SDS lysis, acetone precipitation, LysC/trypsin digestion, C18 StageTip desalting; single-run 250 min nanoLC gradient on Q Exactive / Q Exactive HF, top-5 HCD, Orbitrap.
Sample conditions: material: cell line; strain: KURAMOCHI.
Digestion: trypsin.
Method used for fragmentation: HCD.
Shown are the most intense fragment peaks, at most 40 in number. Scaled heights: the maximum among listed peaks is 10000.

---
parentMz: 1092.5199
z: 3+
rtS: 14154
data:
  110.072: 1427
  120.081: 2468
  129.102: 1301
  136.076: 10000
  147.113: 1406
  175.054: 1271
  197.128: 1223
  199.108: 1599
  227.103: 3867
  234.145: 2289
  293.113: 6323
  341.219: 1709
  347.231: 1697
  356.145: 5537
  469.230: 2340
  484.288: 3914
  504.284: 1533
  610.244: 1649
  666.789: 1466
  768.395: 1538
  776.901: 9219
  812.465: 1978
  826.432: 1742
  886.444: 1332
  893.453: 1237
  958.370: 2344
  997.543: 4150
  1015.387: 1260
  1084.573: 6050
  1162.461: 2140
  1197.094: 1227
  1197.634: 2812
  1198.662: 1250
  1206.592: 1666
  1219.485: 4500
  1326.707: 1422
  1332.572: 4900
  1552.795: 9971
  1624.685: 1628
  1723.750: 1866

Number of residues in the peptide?
29 residues in total.

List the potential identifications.
[Carbamyl]-MGEDMHTIGFGIYEVPEELSGQTNIHLSK
Probability correct: 0.99
Other possibilities: none in contention

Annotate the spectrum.
mz,ion
147.113,y1
234.145,y2
347.231,y3
484.288,y4
812.465,y7
997.543,y9
1084.573,y10
1326.707,y12
1552.795,y14
776.901,y14²⁺
826.432,y15²⁺
175.054,b1
958.370,b8
1015.387,b9
1162.461,b10
1219.485,b11
610.244,b11²⁺
1332.572,b12
666.789,b12²⁺
1624.685,b14
1723.750,b15
129.102,y1-H2O
768.395,y14-NH3²⁺
197.128,int. VP
199.108,int. PE-CO
227.103,int. PE
293.113,int. YE
356.145,int. PEE
469.230,int. PEEL
110.072,imm H
120.081,imm F
136.076,imm Y

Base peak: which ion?
That peak, m/z 136.076, is imm Y: the immonium ion of tyrosine.